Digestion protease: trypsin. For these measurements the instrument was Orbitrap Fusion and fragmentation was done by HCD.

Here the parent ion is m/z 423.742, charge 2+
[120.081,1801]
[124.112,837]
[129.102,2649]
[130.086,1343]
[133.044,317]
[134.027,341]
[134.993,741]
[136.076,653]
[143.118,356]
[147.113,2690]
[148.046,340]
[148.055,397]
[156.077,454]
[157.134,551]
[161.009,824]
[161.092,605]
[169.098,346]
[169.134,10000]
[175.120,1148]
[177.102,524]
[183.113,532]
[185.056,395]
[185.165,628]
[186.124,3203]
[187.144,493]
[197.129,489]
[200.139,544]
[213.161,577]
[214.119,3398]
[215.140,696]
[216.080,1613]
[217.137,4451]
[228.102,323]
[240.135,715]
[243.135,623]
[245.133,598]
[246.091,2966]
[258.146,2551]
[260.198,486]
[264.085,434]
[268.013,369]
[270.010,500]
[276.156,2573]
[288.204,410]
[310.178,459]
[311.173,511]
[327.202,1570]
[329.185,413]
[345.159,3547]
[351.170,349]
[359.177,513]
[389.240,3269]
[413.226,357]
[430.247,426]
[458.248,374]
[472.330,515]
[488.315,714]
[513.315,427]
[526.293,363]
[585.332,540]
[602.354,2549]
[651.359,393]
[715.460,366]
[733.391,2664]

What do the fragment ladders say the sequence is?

The 2+ precursor ion, m/z 423.742, has neutral mass 845.469 Da.

y ladder from the C-terminus, baseline water + proton = 19.018:
y1 147.113: +128.095 = K
y2 276.156: +129.043 = E
y3 389.240: +113.084 = L/I
y4 488.315: +99.075 = V
y5 602.354: +114.039 = N
y6 733.391: +131.037 = M
Beyond the last y ion, up to the whole peptide (MH+): 113.09 = L/I

The b series goes from the N-terminus, and its starting value is a proton (1.007):
b2 245.133: +244.126 = maybe F + P, or L/I + M; order not shown
b3 359.177: +114.044 = N
b4 458.248: +99.071 = V
From the last b ion to the whole peptide (MH+, less water): 370.22 = an unread stretch

The matched peptide is LMNVIEK, calculated mass 845.468 Da. The mass differences alone cannot distinguish L from I.

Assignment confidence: very strong
Annotated peaks:
  147.113 y1
  276.156 y2
  389.240 y3
  488.315 y4
  602.354 y5
  733.391 y6
  245.133 b2
  359.177 b3
  458.248 b4
  129.102 y1-H2O
  130.086 y1-NH3
  258.146 y2-H2O
  585.332 y5-NH3
  217.137 a2
  430.247 a4
  327.202 int. NVI
  345.159 int. MNV